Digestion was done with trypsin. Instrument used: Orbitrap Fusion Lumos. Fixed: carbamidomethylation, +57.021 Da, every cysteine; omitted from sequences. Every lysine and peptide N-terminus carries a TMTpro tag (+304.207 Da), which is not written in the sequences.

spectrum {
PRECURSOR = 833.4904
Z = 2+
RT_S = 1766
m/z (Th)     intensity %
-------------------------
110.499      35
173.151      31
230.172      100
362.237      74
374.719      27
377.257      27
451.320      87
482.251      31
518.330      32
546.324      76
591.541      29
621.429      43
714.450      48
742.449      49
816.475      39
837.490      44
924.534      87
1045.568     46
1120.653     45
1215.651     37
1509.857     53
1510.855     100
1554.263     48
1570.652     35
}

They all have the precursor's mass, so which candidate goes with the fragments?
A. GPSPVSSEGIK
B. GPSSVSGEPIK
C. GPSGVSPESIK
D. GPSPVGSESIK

Choice A, GPSPVSSEGIK.

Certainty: 99%
Labelled peaks:
- y1, 451.32
- y3, 621.43
- y5, 837.49
- y6, 924.53
- y8, 1120.65
- b1, 362.24
- b3, 546.32
- b5, 742.45
- b8, 1045.57
- b10, 1215.65
- a3, 518.33
- a5, 714.45